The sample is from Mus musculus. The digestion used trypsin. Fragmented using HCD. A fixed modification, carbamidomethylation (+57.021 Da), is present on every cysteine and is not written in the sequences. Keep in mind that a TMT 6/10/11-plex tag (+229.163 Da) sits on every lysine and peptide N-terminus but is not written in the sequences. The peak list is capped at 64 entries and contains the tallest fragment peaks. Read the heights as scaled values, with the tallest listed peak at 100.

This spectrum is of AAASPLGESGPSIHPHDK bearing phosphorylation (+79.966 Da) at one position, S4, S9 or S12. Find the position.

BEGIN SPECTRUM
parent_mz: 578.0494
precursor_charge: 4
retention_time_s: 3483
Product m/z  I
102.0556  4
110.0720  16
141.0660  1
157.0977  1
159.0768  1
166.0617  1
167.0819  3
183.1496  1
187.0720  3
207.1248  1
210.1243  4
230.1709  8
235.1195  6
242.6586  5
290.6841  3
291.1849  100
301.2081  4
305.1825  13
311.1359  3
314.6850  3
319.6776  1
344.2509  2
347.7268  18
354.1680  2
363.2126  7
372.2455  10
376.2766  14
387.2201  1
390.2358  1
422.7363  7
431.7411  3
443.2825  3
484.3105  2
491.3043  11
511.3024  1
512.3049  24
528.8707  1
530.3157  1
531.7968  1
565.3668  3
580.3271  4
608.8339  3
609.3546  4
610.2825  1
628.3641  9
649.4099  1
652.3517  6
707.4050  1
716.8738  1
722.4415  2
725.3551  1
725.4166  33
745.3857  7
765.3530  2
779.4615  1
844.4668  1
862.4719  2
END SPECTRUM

The site turns out to be S4: AAAS[Phospho]PLGESGPSIHPHDK. When tested against b4 at 610.2825, y10++ at 652.3517 and y12++ at 745.3857, the placement at S4 holds and the placement at S9 does not. Supporting ion data: y8++ at 580.3271, y10++ at 652.3517 and y12++ at 745.3857. Fit: S4, not S12.

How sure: 99%
Peak annotations: E immonium 102.0556 | H immonium 110.0720 | int(GE-CO) 159.0768 | int(GE) 187.0720 | int(HP-CO) 207.1248 | y3+++ 210.1243 | tag ion 230.1709 | int(HP) 235.1195 | b1 301.2081 | y3++ 314.6850 | a2 344.2509 | y4++ 363.2126 | b2 372.2455 | y1 376.2766 | y8+++ 387.2201 | y5-H2O++ 422.7363 | y5++ 431.7411 | b3 443.2825 | y2 491.3043 | b4-H3PO4 512.3049 | y7++ 531.7968 | y8++ 580.3271 | y9++ 608.8339 | b5-H3PO4 609.3546 | b4 610.2825 | y3 628.3641 | y10++ 652.3517 | y4-H2O 707.4050 | y11++ 716.8738 | b6-H3PO4 722.4415 | y4 725.4166 | y12++ 745.3857 | b7-H3PO4 779.4615 | y5-H2O 844.4668 | y5 862.4719